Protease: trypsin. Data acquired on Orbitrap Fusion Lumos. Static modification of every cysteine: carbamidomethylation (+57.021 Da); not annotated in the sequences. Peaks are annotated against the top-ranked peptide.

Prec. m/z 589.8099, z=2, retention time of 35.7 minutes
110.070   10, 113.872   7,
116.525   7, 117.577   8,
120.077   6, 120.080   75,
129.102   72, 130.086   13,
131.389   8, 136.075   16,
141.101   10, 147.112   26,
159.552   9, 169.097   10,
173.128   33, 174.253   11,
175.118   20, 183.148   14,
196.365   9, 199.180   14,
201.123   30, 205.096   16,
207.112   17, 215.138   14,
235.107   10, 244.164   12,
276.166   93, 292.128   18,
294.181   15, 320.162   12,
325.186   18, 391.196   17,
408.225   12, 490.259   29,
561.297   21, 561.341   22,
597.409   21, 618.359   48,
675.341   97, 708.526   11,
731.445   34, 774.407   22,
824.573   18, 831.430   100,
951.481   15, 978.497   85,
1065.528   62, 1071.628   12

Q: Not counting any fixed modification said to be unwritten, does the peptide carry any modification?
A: None to report.

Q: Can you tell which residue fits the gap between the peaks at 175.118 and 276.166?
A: The gap is 101.048, which matches threonine (T), residue mass 101.048.

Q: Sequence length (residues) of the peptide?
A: 11 residues.

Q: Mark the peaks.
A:
y8	831.430
y6	675.341
y2	276.166
y9	978.497
Imm-F	120.080
y10	1065.528
a2	173.128
b2	201.123
y4	490.259
y7	774.407
y5	561.297
y1	175.118
int. SFG	292.128
y3	391.196
int. SF-CO	207.112
int. FG	205.096
int. SF	235.107

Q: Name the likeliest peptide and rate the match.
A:
#1 ISFGVNAVDTR, 0.99